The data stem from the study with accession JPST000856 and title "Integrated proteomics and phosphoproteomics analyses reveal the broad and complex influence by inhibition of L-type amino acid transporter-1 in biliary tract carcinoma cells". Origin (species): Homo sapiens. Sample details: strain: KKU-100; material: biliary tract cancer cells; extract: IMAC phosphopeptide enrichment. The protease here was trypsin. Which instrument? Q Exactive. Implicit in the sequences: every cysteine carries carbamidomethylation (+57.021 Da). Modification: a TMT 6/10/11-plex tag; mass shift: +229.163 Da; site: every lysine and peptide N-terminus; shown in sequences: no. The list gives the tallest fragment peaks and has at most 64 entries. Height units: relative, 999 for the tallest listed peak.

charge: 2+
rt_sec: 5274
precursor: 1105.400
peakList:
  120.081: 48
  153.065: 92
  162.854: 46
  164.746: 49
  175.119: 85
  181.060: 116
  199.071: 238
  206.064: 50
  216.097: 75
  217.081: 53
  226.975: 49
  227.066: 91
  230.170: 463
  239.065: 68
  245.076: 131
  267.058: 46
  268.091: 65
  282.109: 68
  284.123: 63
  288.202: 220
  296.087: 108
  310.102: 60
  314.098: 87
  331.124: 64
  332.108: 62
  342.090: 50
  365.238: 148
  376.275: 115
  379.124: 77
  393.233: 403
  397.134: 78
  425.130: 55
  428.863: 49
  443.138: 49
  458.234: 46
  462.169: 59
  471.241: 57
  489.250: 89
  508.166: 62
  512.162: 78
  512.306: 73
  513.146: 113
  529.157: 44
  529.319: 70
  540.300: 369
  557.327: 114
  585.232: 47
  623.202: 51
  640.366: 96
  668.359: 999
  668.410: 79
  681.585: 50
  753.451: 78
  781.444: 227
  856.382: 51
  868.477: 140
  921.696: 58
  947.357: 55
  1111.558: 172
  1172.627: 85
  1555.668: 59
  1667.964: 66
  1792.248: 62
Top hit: YFQISQDEDES(+79.97)ES(+79.97)ED
Assignment confidence: very strong, 99%
Modifications: phosphorylation on S11 and phosphorylation on S13 | Explained intensity: 50% | Cleavages seen: 6 of 14 | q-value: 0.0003 | Protein: Ribosomal protein eL22-like (RPL22L1, Q6P5R6) | Order not fixed by the main ion series: Q6-D7, E8-D15
Peak assignments: Imm-F = 120.081, int(SQ) = 216.097, whole tag = 230.170, y2-H2O+ = 245.076, int(SQD) = 331.124, y3-H3PO4+ = 332.108, a1+ = 365.238, b1+ = 393.233, a2+ = 512.306, b2+ = 540.300, a3+ = 640.366, b3+ = 668.359, a4+ = 753.451, b4+ = 781.444, b5+ = 868.477, b7+ = 1111.558